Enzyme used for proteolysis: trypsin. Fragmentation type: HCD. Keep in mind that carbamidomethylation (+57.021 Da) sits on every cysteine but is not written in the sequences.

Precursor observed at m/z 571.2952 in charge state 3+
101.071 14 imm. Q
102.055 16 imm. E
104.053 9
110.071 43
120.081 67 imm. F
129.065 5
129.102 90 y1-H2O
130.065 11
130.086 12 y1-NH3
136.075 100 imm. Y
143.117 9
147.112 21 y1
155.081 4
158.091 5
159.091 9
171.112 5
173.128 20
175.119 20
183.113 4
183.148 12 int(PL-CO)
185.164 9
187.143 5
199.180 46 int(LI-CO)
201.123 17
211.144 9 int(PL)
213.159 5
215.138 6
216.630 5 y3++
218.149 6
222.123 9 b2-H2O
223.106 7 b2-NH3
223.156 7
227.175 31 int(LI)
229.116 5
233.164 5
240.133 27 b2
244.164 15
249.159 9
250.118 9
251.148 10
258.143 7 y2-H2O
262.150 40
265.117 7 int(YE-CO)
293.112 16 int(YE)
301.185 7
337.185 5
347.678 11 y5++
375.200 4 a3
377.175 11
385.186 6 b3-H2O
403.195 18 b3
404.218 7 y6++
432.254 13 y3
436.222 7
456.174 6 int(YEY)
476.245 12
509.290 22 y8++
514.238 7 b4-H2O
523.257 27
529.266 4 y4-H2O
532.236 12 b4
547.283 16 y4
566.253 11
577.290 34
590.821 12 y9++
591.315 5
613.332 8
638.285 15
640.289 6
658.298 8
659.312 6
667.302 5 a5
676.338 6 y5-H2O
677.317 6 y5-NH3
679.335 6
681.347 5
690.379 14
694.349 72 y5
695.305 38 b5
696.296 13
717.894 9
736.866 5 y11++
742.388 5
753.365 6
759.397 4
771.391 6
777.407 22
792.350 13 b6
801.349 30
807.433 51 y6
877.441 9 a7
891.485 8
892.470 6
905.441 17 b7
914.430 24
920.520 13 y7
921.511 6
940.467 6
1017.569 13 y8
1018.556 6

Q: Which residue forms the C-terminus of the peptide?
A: Lysine (K).

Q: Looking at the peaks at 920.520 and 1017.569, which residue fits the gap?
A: The peaks are 97.049 apart, matching proline (P) with residue mass 97.053.

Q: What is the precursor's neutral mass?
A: Neutral mass: 1710.864 Da; formula: (m/z − 1.00728) × 3.

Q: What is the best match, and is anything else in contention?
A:
  [-17.0265]-QKYEYPLIFDREK (prob. 0.99)